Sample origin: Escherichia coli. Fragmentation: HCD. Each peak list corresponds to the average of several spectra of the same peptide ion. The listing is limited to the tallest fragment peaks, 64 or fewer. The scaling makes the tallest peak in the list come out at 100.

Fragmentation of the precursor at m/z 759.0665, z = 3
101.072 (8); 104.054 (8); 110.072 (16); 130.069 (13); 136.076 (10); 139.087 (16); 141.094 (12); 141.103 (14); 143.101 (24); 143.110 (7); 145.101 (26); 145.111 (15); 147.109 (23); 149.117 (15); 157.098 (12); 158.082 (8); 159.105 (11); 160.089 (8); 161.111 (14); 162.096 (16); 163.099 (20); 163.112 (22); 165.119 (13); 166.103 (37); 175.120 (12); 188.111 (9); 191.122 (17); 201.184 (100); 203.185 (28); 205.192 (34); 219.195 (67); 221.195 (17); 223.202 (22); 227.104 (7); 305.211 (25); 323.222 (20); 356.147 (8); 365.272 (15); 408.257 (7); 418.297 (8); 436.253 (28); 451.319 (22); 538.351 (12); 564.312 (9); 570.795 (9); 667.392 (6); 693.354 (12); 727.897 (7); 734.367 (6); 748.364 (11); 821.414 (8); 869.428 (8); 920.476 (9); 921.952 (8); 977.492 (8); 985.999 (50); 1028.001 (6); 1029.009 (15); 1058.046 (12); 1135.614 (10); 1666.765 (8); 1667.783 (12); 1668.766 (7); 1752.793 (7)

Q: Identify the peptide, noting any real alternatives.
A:
- (itraq8)-MQEQYRPEEIESK(itraq8) (confidence 0.99)

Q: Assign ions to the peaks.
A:
m/z 451.319: y1
m/z 538.351: y2
m/z 667.392: y3
m/z 1135.614: y7
m/z 727.897: y9^2
m/z 920.476: y12^2
m/z 436.253: b1
m/z 564.312: b2
m/z 693.354: b3
m/z 821.414: b4
m/z 570.795: b6^2
m/z 748.364: b9^2
m/z 869.428: b11^2
m/z 408.257: a1
m/z 101.072: immonium Q
m/z 104.054: immonium M
m/z 136.076: immonium Y
m/z 305.211: cleaved tag

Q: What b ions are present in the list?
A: b1, b2, b3, b4, b6, b9 and b11.

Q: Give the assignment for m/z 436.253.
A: m/z 436.253 is assigned as b1, that is, the first residue (M), charge 1+.

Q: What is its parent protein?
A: Leucine--tRNA ligase (leuS, P07813), residues 1 to 13.